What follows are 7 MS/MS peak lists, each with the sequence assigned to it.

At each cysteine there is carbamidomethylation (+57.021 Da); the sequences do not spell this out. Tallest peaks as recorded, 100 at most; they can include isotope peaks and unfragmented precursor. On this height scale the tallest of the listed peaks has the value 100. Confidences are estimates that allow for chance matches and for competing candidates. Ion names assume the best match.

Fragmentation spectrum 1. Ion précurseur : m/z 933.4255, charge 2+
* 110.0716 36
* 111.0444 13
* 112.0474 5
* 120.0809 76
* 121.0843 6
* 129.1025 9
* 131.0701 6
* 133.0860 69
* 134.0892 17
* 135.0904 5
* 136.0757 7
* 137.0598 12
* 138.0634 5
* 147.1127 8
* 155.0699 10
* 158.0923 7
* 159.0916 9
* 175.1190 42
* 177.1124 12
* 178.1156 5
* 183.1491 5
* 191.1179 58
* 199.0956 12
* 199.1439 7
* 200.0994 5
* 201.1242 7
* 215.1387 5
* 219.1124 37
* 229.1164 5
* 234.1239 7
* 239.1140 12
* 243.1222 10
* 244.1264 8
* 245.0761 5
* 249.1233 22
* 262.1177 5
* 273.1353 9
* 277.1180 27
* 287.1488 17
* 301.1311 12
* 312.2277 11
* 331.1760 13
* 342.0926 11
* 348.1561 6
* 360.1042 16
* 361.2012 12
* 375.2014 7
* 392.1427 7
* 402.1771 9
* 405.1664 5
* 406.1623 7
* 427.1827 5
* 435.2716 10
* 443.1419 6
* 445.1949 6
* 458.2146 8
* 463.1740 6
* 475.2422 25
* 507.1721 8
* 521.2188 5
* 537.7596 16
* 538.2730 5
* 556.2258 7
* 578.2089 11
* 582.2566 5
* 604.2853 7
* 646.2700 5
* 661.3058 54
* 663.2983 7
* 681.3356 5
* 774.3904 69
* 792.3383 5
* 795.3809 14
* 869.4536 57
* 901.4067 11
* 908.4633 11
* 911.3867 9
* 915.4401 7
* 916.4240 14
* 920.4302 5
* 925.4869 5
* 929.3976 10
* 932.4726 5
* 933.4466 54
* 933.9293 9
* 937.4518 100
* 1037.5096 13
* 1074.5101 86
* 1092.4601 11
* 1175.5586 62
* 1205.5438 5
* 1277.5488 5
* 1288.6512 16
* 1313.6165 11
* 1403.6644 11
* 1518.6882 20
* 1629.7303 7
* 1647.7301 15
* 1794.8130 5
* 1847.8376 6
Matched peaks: 175.1190 [y1] | 361.2012 [y2] | 475.2422 [y3] | 604.2853 [y4] | 661.3058 [y5] | 774.3904 [y6] | 937.4518 [y7] | 1074.5101 [y8] | 537.7596 [y8^2] | 1175.5586 [y9] | 1288.6512 [y10] | 1403.6644 [y11] | 1518.6882 [y12] | 1647.7301 [y13] | 1794.8130 [y14] | 219.1124 [b2] | 348.1561 [b3] | 463.1740 [b4] | 578.2089 [b5] | 792.3383 [b7] | 929.3976 [b8] | 1092.4601 [b9] | 1205.5438 [b10] | 158.0923 [y1-NH3] | 458.2146 [y3-NH3] | 920.4302 [y7-NH3] | 1629.7303 [y13-H2O] | 911.3867 [b8-H2O] | 191.1179 [a2] | 901.4067 [a8] | 201.1242 [internal-DL-CO] | 215.1387 [internal-LT] | 229.1164 [internal-DL] | 239.1140 [internal-TH] | 245.0761 [internal-ED] | 249.1233 [internal-FE-CO] | 273.1353 [internal-HY-CO] | 277.1180 [internal-FE] | 301.1311 [internal-HY] | 342.0926 [internal-EDD-H2O] | 360.1042 [internal-EDD] | 392.1427 [internal-FED] | 402.1771 [internal-THY] | 445.1949 [internal-DDLT] | 507.1721 [internal-FEDD] | 110.0716 [immonium H] | 120.0809 [immonium F] | 136.0757 [immonium Y] | 159.0916 [immonium W] | 121.0843 [immonium F 13C]
Putative peptide: AFEDDLTHYLGENWR
Certainty: 0.99
Precursor mass error: -0.8 ppm | Bonds covered: 14 of 14 | Neutral mass: 1864.836 Da

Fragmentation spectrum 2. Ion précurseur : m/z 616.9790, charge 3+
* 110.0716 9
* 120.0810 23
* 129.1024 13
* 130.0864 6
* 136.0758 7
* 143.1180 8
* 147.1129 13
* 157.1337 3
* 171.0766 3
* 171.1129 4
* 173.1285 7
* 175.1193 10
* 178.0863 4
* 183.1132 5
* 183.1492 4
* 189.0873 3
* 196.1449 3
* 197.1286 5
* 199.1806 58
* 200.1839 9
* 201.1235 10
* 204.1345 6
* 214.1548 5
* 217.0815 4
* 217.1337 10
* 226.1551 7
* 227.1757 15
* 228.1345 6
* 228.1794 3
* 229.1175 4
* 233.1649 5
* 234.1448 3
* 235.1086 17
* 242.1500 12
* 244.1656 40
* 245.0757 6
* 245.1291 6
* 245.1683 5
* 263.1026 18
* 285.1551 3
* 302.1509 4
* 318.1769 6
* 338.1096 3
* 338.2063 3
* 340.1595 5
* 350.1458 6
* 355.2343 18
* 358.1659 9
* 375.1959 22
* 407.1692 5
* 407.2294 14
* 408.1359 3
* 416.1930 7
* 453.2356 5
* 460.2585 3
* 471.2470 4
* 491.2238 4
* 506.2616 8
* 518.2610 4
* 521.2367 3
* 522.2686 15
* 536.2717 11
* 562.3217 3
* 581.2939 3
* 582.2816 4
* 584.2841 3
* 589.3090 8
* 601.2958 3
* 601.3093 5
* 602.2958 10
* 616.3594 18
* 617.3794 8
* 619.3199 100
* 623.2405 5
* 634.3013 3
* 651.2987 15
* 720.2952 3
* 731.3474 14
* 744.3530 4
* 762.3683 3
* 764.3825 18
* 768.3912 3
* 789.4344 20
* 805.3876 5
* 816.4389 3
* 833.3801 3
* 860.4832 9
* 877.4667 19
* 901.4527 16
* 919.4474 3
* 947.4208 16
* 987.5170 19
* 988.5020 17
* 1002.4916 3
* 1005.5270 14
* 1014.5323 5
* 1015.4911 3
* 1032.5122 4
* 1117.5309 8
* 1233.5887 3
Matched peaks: 147.1129 [y1] | 204.1345 [y2] | 318.1769 [y3] | 375.1959 [y4] | 522.2686 [y5] | 619.3199 [y6] | 789.4344 [y8] | 217.0815 [b2] | 623.2405 [b6] | 720.2952 [b7] | 833.3801 [b8] | 947.4208 [b10] | 1117.5309 [b12] | 129.1024 [y1-H2O] | 130.0864 [y1-NH3] | 602.2958 [y6-NH3] | 189.0873 [a2] | 805.3876 [a8] | 228.1345 [internal-IGG] | 285.1551 [internal-GGLG] | 302.1509 [internal-PFG] | 350.1458 [internal-DPH] | 407.1692 [internal-PHDG] | 416.1930 [internal-PFGN] | 110.0716 [immonium H] | 120.0810 [immonium F]
Putative peptide: TDPHDGPIGGLGLPFGNGK
Certainty: 0.99
Precursor mass error: -0.8 ppm | Bonds covered: 13 of 18 | Neutral mass: 1847.915 Da

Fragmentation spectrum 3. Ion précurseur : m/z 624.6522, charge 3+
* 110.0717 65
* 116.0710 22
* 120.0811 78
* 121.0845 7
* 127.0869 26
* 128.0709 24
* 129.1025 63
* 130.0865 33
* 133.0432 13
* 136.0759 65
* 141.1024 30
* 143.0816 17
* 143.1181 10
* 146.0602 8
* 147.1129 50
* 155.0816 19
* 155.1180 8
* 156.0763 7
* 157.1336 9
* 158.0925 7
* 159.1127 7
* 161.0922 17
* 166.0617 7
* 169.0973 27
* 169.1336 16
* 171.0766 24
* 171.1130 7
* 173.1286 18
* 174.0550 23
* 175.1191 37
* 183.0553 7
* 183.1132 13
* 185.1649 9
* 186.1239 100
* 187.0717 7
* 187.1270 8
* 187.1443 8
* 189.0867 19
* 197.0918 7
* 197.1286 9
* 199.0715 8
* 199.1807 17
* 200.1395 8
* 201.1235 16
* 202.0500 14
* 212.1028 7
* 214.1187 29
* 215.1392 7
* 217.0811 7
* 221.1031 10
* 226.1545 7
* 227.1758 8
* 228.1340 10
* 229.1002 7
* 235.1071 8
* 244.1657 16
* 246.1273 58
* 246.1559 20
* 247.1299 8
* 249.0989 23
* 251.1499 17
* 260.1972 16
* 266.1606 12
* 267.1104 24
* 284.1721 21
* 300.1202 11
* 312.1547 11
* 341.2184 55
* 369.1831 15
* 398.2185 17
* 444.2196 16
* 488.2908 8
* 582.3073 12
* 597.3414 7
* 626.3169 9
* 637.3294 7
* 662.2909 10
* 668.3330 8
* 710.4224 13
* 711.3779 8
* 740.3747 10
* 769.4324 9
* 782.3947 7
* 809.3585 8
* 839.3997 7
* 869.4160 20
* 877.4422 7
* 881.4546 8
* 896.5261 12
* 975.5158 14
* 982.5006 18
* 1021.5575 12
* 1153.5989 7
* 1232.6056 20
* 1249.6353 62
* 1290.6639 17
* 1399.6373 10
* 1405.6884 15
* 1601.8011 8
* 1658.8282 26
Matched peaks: 147.1129 [y1] | 260.1972 [y2] | 877.4422 [y8] | 1290.6639 [y11] | 1405.6884 [y12] | 1601.8011 [y14] | 1658.8282 [y15] | 214.1187 [b2] | 839.3997 [b8] | 129.1025 [y1-H2O] | 130.0865 [y1-NH3] | 197.0918 [b2-NH3] | 186.1239 [a2] | 312.1547 [internal-PVD] | 136.0759 [immonium Y] | 187.1270 [a2 13C]
Putative peptide: NVGPVDWARPGYDNALK
Certainty: 0.99
Precursor mass error: +1.2 ppm | Bonds covered: 8 of 16 | Neutral mass: 1870.935 Da

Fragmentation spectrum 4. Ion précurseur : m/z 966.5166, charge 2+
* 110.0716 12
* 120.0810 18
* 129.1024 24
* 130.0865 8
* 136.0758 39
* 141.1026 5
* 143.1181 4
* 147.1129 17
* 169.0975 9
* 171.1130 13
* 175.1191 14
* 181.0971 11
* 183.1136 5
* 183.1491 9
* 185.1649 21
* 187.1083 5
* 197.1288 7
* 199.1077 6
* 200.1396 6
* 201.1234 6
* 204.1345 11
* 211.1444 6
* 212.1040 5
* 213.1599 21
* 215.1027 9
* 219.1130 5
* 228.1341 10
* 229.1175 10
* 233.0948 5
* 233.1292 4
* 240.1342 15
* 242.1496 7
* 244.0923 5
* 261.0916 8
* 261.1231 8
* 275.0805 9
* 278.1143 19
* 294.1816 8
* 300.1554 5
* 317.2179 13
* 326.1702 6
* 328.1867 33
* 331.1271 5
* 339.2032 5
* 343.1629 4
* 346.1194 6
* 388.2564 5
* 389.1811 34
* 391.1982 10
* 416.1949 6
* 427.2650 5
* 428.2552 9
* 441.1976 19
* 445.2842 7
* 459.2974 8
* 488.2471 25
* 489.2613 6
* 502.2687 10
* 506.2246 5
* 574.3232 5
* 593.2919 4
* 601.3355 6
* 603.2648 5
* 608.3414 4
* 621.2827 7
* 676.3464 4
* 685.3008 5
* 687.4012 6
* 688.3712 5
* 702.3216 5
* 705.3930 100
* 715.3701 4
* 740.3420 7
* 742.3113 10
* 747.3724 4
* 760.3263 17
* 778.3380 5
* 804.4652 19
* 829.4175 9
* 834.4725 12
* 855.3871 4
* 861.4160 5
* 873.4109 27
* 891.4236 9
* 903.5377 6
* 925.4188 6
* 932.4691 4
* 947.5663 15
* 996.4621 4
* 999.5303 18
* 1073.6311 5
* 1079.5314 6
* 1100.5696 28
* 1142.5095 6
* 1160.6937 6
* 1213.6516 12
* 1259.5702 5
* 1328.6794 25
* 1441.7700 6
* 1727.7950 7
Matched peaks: 147.1129 [y1] | 204.1345 [y2] | 317.2179 [y3] | 608.3414 [y5] | 705.3930 [y6] | 804.4652 [y7] | 903.5377 [y8] | 1073.6311 [y10] | 215.1027 [b2] | 328.1867 [b3] | 129.1024 [y1-H2O] | 130.0865 [y1-NH3] | 427.2650 [y4-H2O] | 428.2552 [y4-NH3] | 688.3712 [y6-NH3] | 187.1083 [a2] | 346.1194 [internal-NCA] | 389.1811 [internal-PYQ] | 488.2471 [internal-VPYQ] | 502.2687 [internal-PYQL] | 136.0758 [immonium Y]
Putative peptide: VDLVNCASGLVVPYQLGK
Certainty: 0.99
Precursor mass error: +0.0 ppm | Bonds covered: 10 of 17 | Neutral mass: 1931.019 Da

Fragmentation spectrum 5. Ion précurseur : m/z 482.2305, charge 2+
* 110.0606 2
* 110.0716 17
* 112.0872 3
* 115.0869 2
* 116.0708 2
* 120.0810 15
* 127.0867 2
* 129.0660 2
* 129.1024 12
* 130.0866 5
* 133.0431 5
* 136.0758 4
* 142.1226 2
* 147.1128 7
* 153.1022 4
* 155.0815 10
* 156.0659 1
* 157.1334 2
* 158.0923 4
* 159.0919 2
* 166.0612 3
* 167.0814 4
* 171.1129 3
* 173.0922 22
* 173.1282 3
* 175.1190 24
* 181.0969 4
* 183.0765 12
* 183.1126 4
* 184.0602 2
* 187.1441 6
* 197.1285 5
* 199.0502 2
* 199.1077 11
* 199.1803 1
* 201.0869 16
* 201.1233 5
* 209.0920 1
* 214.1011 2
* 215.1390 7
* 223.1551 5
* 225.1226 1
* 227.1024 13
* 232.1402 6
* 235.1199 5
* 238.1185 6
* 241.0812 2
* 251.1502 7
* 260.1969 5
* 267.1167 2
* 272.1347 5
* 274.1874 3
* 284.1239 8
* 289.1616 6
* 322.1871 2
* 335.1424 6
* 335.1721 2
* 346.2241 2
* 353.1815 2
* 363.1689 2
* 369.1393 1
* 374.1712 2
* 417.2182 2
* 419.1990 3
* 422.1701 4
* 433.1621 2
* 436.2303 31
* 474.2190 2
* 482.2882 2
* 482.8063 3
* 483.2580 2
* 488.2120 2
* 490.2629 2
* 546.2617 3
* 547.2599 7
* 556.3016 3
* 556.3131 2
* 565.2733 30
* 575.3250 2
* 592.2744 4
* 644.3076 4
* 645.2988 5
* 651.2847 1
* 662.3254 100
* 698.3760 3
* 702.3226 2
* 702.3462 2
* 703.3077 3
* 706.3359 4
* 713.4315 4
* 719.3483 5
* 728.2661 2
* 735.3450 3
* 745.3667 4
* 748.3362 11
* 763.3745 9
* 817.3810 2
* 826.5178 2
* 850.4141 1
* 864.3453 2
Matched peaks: 175.1190 [y1] | 289.1616 [y2] | 436.2303 [y3] | 565.2733 [y4] | 662.3254 [y5] | 763.3745 [y6] | 201.0869 [b2] | 158.0923 [y1-NH3] | 272.1347 [y2-NH3] | 419.1990 [y3-NH3] | 547.2599 [y4-H2O] | 645.2988 [y5-NH3] | 745.3667 [y6-H2O] | 817.3810 [y7-NH3] | 183.0765 [b2-H2O] | 284.1239 [b3-H2O] | 173.0922 [a2] | 171.1129 [internal-TP-CO] | 181.0969 [internal-TP-H2O] | 199.1077 [internal-TP] | 209.0920 [internal-PE-H2O] | 227.1024 [internal-PE] | 374.1712 [internal-PEF] | 488.2120 [internal-PEFN] | 112.0872 [immonium R-NH3] | 120.0810 [immonium F]
Putative peptide: EATPEFNR
Certainty: 0.99
Precursor mass error: +0.7 ppm | Bonds covered: 6 of 7 | Neutral mass: 962.446 Da

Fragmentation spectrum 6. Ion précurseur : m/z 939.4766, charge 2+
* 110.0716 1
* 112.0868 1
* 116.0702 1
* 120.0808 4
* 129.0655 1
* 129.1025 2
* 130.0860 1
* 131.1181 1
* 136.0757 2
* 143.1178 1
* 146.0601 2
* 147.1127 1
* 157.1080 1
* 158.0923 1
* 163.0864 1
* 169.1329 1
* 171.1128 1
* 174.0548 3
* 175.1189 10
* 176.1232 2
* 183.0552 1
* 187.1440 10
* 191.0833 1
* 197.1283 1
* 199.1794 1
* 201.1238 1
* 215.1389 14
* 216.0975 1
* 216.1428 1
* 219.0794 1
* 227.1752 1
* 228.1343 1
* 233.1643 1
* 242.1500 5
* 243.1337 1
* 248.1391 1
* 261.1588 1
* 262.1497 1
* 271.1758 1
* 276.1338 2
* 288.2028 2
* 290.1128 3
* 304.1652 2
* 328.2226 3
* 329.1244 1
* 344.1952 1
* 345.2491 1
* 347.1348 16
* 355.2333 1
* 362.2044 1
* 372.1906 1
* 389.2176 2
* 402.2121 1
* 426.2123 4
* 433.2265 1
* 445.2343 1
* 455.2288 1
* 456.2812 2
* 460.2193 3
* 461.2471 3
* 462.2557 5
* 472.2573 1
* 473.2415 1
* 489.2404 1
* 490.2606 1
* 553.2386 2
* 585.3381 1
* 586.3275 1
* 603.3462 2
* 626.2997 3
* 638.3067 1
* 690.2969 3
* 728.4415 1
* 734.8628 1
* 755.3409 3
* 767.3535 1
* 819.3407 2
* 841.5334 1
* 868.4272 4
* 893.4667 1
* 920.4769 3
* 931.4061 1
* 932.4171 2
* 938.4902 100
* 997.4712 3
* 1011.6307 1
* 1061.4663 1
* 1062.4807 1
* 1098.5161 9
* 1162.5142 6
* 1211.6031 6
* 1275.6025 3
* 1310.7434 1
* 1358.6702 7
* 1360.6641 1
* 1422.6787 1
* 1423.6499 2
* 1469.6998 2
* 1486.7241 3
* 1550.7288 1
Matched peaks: 175.1189 [y1] | 262.1497 [y2] | 553.2386 [y5] | 690.2969 [y6] | 819.3407 [y7] | 932.4171 [y8] | 1061.4663 [y9] | 1162.5142 [y10] | 1275.6025 [y11] | 638.3067 [y11^2] | 1422.6787 [y12] | 1550.7288 [y13] | 215.1389 [b2] | 328.2226 [b3] | 456.2812 [b4] | 603.3462 [b5] | 157.1080 [y1-H2O] | 158.0923 [y1-NH3] | 402.2121 [y4-CH4SO] | 489.2404 [y5-CH4SO] | 626.2997 [y6-CH4SO] | 755.3409 [y7-CH4SO] | 868.4272 [y8-CH4SO] | 997.4712 [y9-CH4SO] | 1098.5161 [y10-CH4SO] | 1211.6031 [y11-CH4SO] | 1358.6702 [y12-CH4SO] | 1486.7241 [y13-CH4SO] | 767.3535 [y13-NH3^2] | 197.1283 [b2-H2O] | 585.3381 [b5-H2O] | 586.3275 [b5-NH3] | 187.1440 [a2] | 344.1952 [internal-FLT-H2O] | 355.2333 [internal-LIQ] | 362.2044 [internal-FLT] | 389.2176 [internal-IQF] | 110.0716 [immonium H] | 112.0868 [immonium R-NH3] | 120.0808 [immonium F] | 176.1232 [y1 13C] | 216.1428 [b2 13C]
Putative peptide: TLIQFLTELEHSGM[Oxidation]SR
Certainty: 0.99
Precursor mass error: +1.8 ppm | Bonds covered: 12 of 15 | Neutral mass: 1876.939 Da

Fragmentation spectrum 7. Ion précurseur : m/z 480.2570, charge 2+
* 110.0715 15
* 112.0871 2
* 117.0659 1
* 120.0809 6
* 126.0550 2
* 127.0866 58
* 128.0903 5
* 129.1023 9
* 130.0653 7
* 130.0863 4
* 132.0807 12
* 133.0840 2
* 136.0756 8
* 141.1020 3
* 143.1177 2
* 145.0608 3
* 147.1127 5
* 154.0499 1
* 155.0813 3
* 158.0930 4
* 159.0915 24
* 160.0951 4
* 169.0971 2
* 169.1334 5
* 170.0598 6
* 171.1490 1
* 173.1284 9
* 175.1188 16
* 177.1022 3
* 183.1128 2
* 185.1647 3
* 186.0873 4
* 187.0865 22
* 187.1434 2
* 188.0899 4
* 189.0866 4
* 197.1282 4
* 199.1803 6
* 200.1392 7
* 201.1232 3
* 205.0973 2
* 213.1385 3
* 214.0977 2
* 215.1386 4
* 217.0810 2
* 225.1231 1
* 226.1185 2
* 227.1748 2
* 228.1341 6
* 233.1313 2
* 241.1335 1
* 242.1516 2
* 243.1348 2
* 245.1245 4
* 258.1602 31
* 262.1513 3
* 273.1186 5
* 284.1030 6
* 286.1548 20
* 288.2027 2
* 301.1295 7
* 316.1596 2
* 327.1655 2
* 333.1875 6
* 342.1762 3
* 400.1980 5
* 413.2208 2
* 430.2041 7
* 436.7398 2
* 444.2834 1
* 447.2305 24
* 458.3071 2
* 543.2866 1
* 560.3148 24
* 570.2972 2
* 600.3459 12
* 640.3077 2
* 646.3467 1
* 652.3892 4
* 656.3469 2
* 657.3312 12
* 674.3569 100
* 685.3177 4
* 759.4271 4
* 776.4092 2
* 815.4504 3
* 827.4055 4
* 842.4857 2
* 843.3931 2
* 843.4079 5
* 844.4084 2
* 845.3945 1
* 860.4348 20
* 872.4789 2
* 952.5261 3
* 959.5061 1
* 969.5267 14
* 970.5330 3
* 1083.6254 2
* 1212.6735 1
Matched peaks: 175.1188 [y1] | 262.1513 [y2] | 333.1875 [y3] | 447.2305 [y4] | 560.3148 [y5] | 674.3569 [y6] | 860.4348 [y7] | 286.1548 [b2] | 400.1980 [b3] | 158.0930 [y1-NH3] | 245.1245 [y2-NH3] | 316.1596 [y3-NH3] | 430.2041 [y4-NH3] | 543.2866 [y5-NH3] | 656.3469 [y6-H2O] | 657.3312 [y6-NH3] | 843.4079 [y7-NH3] | 258.1602 [a2] | 959.5061 [precursor] | 186.0873 [internal-NA] | 200.1392 [internal-NI-CO] | 228.1341 [internal-NI] | 273.1186 [internal-NAS] | 301.1295 [internal-WN] | 342.1762 [internal-NIN] | 112.0871 [immonium R-NH3] | 159.0915 [immonium W] | 160.0951 [immonium W 13C] | 844.4084 [y7-NH3 13C]
Putative peptide: VWNINASR
Certainty: 0.99
Precursor mass error: +1.0 ppm | Bonds covered: 7 of 7 | Neutral mass: 958.499 Da

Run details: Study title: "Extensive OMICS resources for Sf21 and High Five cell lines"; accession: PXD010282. Organisms in this study: Spodoptera frugiperda and Trichoplusia ni. Enzymatic digestion was performed using trypsin. Where isotope peaks gave a fragment's charge, it was converted to its singly charged m/z.